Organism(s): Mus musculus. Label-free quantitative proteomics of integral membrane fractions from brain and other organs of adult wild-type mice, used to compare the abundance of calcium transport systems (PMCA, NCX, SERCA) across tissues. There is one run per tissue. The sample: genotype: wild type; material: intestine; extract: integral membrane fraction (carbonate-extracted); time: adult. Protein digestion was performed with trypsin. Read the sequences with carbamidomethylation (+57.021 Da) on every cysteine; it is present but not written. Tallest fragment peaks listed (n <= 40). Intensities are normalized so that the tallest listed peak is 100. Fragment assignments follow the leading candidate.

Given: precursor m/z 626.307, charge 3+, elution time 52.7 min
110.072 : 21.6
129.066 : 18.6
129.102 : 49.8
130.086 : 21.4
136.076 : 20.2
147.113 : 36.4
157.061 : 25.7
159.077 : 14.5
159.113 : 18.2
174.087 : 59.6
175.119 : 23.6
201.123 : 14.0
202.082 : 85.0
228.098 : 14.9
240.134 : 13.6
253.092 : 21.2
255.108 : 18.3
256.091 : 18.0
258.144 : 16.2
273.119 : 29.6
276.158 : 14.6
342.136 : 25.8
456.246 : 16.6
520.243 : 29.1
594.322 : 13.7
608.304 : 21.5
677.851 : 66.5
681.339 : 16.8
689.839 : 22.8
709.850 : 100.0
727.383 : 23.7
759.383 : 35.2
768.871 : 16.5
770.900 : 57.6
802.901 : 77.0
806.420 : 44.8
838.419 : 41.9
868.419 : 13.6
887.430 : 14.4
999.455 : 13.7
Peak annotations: 147.113 = y1; 276.158 = y2; 520.243 = y4; 681.339 = y11++; 709.850 = y12++; 759.383 = y13++; 802.901 = y14++; 838.419 = y15++; 202.082 = b2; 273.119 = b3; 129.102 = y1-H2O; 130.086 = y1-NH3; 258.144 = y2-H2O; 456.246 = y4-CH4SO; 677.851 = y12-CH4SO++; 727.383 = y13-CH4SO++; 770.900 = y14-CH4SO++; 806.420 = y15-CH4SO++; 255.108 = b3-H2O; 256.091 = b3-NH3; 174.087 = a2; 159.077 = SA internal
Top candidate: NSASVGIIQRDESPM(+15.99)EK (high)
Intensity explained: 72% | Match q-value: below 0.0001 | Protein match: Glycerol-3-phosphate acyltransferase 3 (Gpat3, Q8C0N2) | Species: Mus musculus